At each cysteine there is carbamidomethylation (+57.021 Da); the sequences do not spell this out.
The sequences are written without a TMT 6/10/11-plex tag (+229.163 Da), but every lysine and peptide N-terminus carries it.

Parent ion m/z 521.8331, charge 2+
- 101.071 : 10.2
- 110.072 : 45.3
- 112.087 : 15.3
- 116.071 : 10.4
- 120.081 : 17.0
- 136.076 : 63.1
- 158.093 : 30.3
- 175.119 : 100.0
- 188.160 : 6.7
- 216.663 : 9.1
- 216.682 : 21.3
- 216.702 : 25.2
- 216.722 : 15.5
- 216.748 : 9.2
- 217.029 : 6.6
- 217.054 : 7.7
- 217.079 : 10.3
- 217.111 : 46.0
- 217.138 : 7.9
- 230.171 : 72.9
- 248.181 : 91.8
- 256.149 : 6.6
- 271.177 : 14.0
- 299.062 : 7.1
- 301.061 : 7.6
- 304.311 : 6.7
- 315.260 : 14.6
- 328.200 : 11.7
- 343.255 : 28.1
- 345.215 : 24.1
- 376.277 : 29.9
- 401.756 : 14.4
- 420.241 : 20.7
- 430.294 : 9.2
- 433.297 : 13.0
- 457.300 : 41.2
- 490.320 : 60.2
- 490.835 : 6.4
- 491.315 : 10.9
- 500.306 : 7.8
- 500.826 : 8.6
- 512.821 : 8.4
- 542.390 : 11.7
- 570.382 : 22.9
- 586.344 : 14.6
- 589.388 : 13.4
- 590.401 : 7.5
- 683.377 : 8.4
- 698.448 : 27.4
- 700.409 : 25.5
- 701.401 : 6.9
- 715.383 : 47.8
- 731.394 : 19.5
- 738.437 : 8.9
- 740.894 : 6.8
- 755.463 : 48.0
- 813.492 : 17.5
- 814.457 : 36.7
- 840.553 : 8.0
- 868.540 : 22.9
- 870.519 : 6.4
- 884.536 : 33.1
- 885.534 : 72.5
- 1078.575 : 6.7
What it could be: {"LNLQGLR": "95%"}
Mods: only the fixed ones
Chemical formula: C43[13C]4H84N13[15N]O12
Calculated mass: 1041.6498 Da
Matched intensity: 37%
Bond coverage: 6 of 6
Ion assignments:
- 101.071 : 10.2 (imm Q)
- 110.072 : 45.3 (?)
- 112.087 : 15.3 (imm R-NH3)
- 116.071 : 10.4 (?)
- 120.081 : 17.0 (?)
- 136.076 : 63.1 (?)
- 158.093 : 30.3 (y1-NH3)
- 175.119 : 100.0 (y1)
- 188.160 : 6.7 (?)
- 216.663 : 9.1 (?)
- 216.682 : 21.3 (?)
- 216.702 : 25.2 (?)
- 216.722 : 15.5 (?)
- 216.748 : 9.2 (?)
- 217.029 : 6.6 (?)
- 217.054 : 7.7 (?)
- 217.079 : 10.3 (?)
- 217.111 : 46.0 (?)
- 217.138 : 7.9 (?)
- 230.171 : 72.9 (cleaved tag)
- 248.181 : 91.8 (?)
- 256.149 : 6.6 (?)
- 271.177 : 14.0 (y2-NH3)
- 299.062 : 7.1 (?)
- 301.061 : 7.6 (?)
- 304.311 : 6.7 (?)
- 315.260 : 14.6 (a1)
- 328.200 : 11.7 (y3-NH3)
- 343.255 : 28.1 (b1)
- 345.215 : 24.1 (?)
- 376.277 : 29.9 (?)
- 401.756 : 14.4 (?)
- 420.241 : 20.7 (?)
- 430.294 : 9.2 (?)
- 433.297 : 13.0 (?)
- 457.300 : 41.2 (b2)
- 490.320 : 60.2 (?)
- 490.835 : 6.4 (?)
- 491.315 : 10.9 (?)
- 500.306 : 7.8 (?)
- 500.826 : 8.6 (?)
- 512.821 : 8.4 (precursor-H2O 2+)
- 542.390 : 11.7 (a3)
- 570.382 : 22.9 (b3)
- 586.344 : 14.6 (?)
- 589.388 : 13.4 (?)
- 590.401 : 7.5 (?)
- 683.377 : 8.4 (y6-NH3)
- 698.448 : 27.4 (b4)
- 700.409 : 25.5 (y6)
- 701.401 : 6.9 (?)
- 715.383 : 47.8 (?)
- 731.394 : 19.5 (?)
- 738.437 : 8.9 (b5-NH3)
- 740.894 : 6.8 (?)
- 755.463 : 48.0 (b5)
- 813.492 : 17.5 (?)
- 814.457 : 36.7 (?)
- 840.553 : 8.0 (a6)
- 868.540 : 22.9 (b6)
- 870.519 : 6.4 (?)
- 884.536 : 33.1 (?)
- 885.534 : 72.5 (?)
- 1078.575 : 6.7 (?)
Likely also present: NIEEVYVGGK, 3+, precursor 522.64. Ions: y1 at 376.28; y2 at 433.30; y3 at 490.32; b3 at 586.34; y4 at 589.39; b4 at 715.38; b5 at 814.46

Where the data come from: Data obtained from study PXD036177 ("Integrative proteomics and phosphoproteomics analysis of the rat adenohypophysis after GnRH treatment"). The sample was sourced from Rattus norvegicus. The sample: material: adenohypophysis; multiplexed conditions: negative control and GnRH (gonadorelin) treated. Enzyme: trypsin. The fragmentation method was HCD, and the measurements were made on Q Exactive HF.